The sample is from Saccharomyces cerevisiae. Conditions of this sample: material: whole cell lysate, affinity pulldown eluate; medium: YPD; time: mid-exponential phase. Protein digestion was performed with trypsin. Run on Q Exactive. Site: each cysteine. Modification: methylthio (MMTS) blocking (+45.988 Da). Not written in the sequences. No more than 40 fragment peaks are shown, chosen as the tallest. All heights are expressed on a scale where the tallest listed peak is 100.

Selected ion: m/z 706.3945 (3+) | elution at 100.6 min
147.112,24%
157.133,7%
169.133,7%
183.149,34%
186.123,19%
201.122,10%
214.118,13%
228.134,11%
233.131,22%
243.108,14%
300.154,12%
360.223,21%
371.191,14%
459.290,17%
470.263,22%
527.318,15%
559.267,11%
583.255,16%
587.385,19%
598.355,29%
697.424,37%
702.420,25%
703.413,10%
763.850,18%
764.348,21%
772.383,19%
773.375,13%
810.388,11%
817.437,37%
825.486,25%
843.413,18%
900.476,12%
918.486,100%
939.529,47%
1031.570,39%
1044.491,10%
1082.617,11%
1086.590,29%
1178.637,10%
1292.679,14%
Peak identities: y1 +K = 147.11; y3 +NV = 360.22; y4 +V = 459.29; y5 +K = 587.39; y6 +D = 702.42; y7 +N(deam) = 817.44; y8 +T = 918.49; y9 +I = 1031.57; y10 +F = 1178.64; y11 +N = 1292.68; b5 = 527.32; b6 +A = 598.36; b7 +V = 697.42; b8 +Q = 825.49; b9 +N = 939.53; b9^2 = 470.26; b10 +F = 1086.59; y8-H2O = 900.48; internal VN-CO = 186.12; internal VN = 214.12; internal VQ = 228.13; internal QN = 243.11; internal VAE = 300.15; internal AEVA = 371.19
Plausible peptides:
1. KVAEVAVQNFITN(deam)DKVNVK | 95%
Matched intensity: 72% | Bond coverage: 13 of 18 | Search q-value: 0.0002 | From protein: Eukaryotic peptide chain release factor subunit 1 (SUP45, P12385) | Residues: 201-219 | Observed mass: 2116.162 Da | Order taken from the database: K1-V5, N17-V18